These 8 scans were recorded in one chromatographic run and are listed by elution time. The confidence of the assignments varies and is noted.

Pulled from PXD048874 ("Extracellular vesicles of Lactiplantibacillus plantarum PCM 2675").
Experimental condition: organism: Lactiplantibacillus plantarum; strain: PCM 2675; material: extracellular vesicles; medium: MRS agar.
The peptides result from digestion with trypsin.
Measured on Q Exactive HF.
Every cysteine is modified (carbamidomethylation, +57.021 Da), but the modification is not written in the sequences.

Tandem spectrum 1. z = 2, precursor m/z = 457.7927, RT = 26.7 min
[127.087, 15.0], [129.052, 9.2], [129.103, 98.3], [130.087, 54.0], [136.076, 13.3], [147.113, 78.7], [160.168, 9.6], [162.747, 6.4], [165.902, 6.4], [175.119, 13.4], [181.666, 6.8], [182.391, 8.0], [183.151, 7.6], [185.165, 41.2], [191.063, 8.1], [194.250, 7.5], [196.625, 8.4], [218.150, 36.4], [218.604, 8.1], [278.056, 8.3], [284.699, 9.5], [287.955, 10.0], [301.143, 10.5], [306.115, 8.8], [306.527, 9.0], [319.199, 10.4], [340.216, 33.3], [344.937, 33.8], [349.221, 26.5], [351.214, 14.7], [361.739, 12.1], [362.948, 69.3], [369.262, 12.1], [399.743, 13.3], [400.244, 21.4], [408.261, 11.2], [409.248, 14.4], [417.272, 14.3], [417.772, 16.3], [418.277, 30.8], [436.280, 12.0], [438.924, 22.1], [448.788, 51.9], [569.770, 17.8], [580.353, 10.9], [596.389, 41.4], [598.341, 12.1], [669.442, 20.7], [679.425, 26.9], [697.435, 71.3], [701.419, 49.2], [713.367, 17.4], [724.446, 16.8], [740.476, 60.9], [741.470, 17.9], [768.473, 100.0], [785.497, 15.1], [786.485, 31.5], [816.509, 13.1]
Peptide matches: {"VIRVQTAK": 0.65, "something unlisted": 0.35}
Neutral mass: 913.571 Da
Peak identities:
129.103 → y1-H2O
130.087 → y1-NH3
147.113 → y1
185.165 → a2
218.150 → y2
319.199 → y3
340.216 → b6-H2O²⁺
349.221 → b6²⁺
369.262 → b3
399.743 → y7-NH3²⁺
408.261 → y7²⁺
448.788 → p-H2O²⁺
596.389 → b5
669.442 → a6
679.425 → b6-H2O
697.435 → b6
740.476 → a7
768.473 → b7

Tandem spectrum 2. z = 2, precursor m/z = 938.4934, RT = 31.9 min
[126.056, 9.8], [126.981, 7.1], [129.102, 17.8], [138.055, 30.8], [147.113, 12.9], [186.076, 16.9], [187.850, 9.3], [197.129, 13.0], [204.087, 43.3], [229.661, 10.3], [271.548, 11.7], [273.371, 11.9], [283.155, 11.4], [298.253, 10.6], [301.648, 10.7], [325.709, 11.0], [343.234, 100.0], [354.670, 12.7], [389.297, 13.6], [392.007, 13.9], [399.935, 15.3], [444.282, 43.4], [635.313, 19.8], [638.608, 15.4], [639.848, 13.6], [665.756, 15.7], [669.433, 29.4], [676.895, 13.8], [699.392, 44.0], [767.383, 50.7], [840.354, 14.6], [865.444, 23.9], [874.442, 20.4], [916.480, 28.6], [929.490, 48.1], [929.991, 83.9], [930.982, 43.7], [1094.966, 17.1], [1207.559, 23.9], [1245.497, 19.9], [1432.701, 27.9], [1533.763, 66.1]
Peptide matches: {"YVTDRPSTGETPKTPVK": 0.90}
Calculated mass: 1874.9738 Da; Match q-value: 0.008; Neutral mass: 1874.972 Da
Peak identities:
129.102 → y1-H2O
147.113 → y1
197.129 → PV internal
343.234 → y3
444.282 → y4
635.313 → b5
669.433 → y6
699.392 → y13²⁺
767.383 → b14²⁺
865.444 → b16²⁺
929.490 → p-H2O²⁺
929.991 → p-NH3²⁺
1207.559 → b11
1432.701 → b13
1533.763 → b14

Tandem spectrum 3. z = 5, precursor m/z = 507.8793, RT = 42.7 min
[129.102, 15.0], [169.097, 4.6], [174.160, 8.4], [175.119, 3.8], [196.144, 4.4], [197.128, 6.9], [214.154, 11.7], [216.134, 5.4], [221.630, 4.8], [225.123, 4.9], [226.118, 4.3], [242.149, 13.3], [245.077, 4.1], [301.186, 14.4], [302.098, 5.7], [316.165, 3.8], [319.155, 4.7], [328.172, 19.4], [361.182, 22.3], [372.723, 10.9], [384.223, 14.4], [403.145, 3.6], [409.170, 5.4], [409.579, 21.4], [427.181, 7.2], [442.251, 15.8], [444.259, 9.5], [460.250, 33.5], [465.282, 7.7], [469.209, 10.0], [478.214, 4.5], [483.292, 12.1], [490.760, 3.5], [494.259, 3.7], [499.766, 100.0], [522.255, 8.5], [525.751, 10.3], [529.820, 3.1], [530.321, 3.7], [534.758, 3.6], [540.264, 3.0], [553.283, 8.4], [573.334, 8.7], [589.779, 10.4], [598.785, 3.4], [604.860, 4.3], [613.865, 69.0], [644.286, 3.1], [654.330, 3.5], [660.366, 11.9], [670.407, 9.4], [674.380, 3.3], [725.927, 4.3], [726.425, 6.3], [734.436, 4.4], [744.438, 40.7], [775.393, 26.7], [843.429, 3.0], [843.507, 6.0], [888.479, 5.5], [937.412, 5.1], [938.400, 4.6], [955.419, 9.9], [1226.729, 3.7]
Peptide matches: {"GRNPQTGDEIQIPASKVPAFKPGK": 0.90}
Calculated mass: 2534.3605 Da; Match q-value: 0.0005; Neutral mass: 2534.360 Da
Peak identities:
129.102 → y1-H2O
169.097 → PA internal
197.128 → VP internal
216.134 → SK internal
226.118 → PQ internal
245.077 → DE internal
301.186 → y3
302.098 → GDE internal
316.165 → PAF internal
319.155 → b6-NH3²⁺
328.172 → b3
372.723 → y7²⁺
384.223 → PASK internal
403.145 → TGDE internal
409.579 → y12³⁺
444.259 → PAFK internal
469.209 → b9-H2O²⁺
478.214 → b9²⁺
483.292 → PASKV internal
525.751 → b10-H2O²⁺
529.820 → y10²⁺
530.321 → y10²⁺ iso1
534.758 → b10²⁺
553.283 → b5
589.779 → b11-H2O²⁺
598.785 → b11²⁺
604.860 → y12-H2O²⁺
613.865 → y12²⁺
654.330 → b6
670.407 → y13²⁺
725.927 → y14-NH3²⁺
726.425 → y14-NH3²⁺ iso1
734.436 → y14²⁺
744.438 → y7
843.507 → y8
937.412 → b9-H2O
938.400 → b9-NH3
955.419 → b9
1226.729 → y12
Probable co-eluting peptide: QLDSIVGER, charge 2, m/z 508.77; its peaks: y1 175.119, b2 242.149, y3 361.182, y4 460.250, y5 573.334, y6 660.366, y7 775.393, y8 888.479

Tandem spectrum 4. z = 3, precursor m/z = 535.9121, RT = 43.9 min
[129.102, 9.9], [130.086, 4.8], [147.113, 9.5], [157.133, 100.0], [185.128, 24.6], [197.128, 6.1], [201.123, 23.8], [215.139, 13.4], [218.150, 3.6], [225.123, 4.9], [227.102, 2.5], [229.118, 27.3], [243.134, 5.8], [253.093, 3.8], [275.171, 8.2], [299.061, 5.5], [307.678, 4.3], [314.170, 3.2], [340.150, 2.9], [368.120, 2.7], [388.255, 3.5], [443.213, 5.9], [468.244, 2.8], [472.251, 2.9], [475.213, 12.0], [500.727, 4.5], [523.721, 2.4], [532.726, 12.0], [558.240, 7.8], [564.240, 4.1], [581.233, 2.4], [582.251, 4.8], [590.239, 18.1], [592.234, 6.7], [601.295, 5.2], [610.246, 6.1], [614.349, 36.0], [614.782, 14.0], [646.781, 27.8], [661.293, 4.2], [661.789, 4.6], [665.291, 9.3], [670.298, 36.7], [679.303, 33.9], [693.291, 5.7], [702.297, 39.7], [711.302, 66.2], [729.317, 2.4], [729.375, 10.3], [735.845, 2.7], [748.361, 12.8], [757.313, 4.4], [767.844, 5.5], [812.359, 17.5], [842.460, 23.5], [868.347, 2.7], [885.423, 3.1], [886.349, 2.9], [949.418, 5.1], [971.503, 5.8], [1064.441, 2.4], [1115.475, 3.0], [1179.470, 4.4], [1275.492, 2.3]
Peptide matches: {"AIELDDHFENM[Oxidation]GAK": 0.99}
Calculated mass: 1604.7141 Da; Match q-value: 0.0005; Neutral mass: 1604.714 Da
Peak identities:
129.102 → y1-H2O
130.086 → y1-NH3
147.113 → y1
157.133 → a2
185.128 → b2
201.123 → y2-NH3
215.139 → IE-CO internal
218.150 → y2
225.123 → IE-H2O internal
229.118 → LD internal
243.134 → IE internal
253.093 → DH internal
275.171 → y3
314.170 → b3
368.120 → DDH internal
443.213 → y8-CH4SO²⁺
472.251 → y5-CH4SO
475.213 → y8²⁺
500.727 → y9-CH4SO²⁺
523.721 → y9-H2O²⁺
532.726 → y9²⁺
558.240 → y10-CH4SO²⁺
581.233 → y10-H2O²⁺
590.239 → y10²⁺
601.295 → y6-CH4SO
614.782 → y11-CH4SO²⁺
646.781 → y11²⁺
665.291 → y6
679.303 → y12-CH4SO²⁺
702.297 → y12-H2O²⁺
711.302 → y12²⁺
735.845 → y13-CH4SO²⁺
748.361 → y7-CH4SO
767.844 → y13²⁺
812.359 → y7
885.423 → y8-CH4SO
949.418 → y8
1064.441 → y9
1115.475 → y10-CH4SO
1179.470 → y10

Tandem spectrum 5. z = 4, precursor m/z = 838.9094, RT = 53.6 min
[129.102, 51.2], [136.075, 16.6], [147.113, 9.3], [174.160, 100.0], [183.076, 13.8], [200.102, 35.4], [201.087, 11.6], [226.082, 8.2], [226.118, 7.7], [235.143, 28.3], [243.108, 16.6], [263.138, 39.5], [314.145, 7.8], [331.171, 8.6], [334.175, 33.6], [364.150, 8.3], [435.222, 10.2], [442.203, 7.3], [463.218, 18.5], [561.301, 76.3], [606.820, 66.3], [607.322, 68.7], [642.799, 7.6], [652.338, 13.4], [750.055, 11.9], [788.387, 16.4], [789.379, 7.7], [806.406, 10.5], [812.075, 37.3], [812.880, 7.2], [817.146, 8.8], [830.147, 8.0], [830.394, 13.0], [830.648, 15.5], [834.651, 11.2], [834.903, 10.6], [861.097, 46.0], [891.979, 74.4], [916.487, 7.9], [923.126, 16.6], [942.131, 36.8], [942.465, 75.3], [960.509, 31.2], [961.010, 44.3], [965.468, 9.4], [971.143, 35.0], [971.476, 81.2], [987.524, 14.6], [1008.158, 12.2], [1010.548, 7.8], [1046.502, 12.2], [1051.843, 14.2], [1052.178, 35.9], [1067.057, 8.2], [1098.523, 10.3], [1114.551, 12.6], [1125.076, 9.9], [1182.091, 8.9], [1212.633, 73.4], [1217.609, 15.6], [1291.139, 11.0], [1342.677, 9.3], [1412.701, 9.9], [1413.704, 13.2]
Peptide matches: {"AQNQSGWFADDNVHPNTTGNRQLTNLIANR": 0.90}
Calculated mass: 3351.6093 Da; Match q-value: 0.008; Neutral mass: 3351.608 Da
Peak identities:
183.076 → b2-NH3
200.102 → b2
314.145 → b3
442.203 → b4
750.055 → y20³⁺
812.075 → y22³⁺
834.651 → p-NH3⁴⁺
834.903 → p-NH3⁴⁺ iso1
861.097 → y23³⁺
891.979 → y16²⁺
923.126 → y24³⁺
942.131 → y25³⁺
942.465 → y25³⁺ iso1
960.509 → y17²⁺
961.010 → y17²⁺ iso1
971.143 → y26³⁺
971.476 → y26³⁺ iso1
1051.843 → y28³⁺
1052.178 → y28³⁺ iso1
1067.057 → y19²⁺
1182.091 → y21²⁺
1217.609 → y22²⁺
1291.139 → y23²⁺
1412.701 → y25²⁺

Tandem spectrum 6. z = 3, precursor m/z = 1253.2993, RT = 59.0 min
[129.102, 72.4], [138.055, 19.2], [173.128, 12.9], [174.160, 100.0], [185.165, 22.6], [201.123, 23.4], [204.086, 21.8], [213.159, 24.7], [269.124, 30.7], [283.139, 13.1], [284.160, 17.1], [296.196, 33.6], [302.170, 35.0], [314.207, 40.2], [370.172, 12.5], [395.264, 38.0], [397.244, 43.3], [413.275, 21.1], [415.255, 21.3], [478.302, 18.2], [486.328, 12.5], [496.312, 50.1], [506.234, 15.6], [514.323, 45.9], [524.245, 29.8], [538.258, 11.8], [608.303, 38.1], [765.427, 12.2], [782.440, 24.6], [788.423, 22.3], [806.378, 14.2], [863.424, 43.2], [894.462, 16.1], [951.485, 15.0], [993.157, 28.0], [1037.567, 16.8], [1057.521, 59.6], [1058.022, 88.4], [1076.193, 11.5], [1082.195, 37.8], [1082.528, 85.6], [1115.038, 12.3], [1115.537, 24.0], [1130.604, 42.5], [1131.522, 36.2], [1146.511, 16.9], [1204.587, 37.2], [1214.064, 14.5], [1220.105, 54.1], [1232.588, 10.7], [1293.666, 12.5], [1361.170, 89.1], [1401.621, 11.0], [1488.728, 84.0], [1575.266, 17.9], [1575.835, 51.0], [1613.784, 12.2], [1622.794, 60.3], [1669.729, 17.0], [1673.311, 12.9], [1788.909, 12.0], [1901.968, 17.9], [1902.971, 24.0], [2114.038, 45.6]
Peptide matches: {"LVTVTPGNPGTPGQPIDPDNPDGPKYPVGTTAQDLTK": 0.90}
Calculated mass: 3756.8846 Da; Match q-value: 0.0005; Neutral mass: 3756.876 Da
Peak identities:
129.102 → y1-H2O
173.128 → VT-CO internal
185.165 → a2
201.123 → VT internal
213.159 → b2
269.124 → PGN internal
283.139 → PGQ internal
284.160 → TVT-H2O internal
296.196 → b3-H2O
302.170 → TVT internal
314.207 → b3
370.172 → TPGN internal
395.264 → b4-H2O
413.275 → b4
486.328 → a5
496.312 → b5-H2O
514.323 → b5
524.245 → PGNPGT internal
538.258 → PGTPGQ internal
608.303 → PGQPID internal
782.440 → b8
788.423 → y15²⁺
894.462 → y17²⁺
951.485 → y18²⁺
1037.567 → b11
1057.521 → y20²⁺
1058.022 → y20²⁺ iso1
1115.038 → y21²⁺
1115.537 → y21²⁺ iso1
1130.604 → y11
1220.105 → y23²⁺
1293.666 → y12
1361.170 → y26²⁺
1488.728 → y29²⁺
1575.835 → y15
1613.784 → y32-H2O²⁺
1622.794 → y32²⁺
1673.311 → y33²⁺
1901.968 → y18
1902.971 → y18 iso1
2114.038 → y20

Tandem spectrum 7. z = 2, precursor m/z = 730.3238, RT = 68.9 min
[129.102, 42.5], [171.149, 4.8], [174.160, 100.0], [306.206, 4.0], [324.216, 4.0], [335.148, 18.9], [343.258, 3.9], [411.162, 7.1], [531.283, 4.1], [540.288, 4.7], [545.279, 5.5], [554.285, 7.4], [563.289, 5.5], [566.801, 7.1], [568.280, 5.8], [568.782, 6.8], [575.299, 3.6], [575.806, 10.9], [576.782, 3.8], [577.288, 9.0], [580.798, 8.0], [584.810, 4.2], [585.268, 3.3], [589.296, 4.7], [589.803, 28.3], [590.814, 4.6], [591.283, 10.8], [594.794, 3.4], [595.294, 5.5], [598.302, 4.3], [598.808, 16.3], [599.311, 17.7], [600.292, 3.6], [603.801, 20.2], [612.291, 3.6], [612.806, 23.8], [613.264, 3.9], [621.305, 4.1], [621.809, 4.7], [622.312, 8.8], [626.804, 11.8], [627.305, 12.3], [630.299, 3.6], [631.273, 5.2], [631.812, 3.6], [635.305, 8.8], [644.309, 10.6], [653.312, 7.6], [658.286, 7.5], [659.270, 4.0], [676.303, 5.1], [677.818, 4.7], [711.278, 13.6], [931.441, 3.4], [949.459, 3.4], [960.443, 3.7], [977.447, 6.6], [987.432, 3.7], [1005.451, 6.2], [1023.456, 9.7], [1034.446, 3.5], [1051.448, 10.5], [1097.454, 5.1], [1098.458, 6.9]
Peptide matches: unknown
Neutral mass: 1458.633 Da

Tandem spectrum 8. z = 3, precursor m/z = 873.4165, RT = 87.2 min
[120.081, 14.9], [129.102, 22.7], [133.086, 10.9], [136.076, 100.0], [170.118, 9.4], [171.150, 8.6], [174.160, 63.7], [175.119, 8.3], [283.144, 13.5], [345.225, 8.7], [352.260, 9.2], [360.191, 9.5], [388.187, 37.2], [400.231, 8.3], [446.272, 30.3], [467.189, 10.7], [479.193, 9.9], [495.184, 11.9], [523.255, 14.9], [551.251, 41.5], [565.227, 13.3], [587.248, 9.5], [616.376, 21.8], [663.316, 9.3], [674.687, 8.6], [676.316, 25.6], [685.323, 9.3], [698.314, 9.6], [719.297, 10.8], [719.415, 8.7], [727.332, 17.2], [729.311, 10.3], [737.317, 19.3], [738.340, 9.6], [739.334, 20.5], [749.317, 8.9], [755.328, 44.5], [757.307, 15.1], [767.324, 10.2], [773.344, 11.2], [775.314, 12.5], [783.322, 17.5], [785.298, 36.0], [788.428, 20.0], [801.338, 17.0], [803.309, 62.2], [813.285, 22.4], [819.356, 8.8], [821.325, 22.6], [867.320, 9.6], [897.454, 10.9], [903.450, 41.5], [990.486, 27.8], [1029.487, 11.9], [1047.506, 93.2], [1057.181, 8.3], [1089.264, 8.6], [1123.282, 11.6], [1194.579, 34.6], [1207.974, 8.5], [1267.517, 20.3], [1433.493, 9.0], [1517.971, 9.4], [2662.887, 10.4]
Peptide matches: unassigned
Neutral mass: 2617.228 Da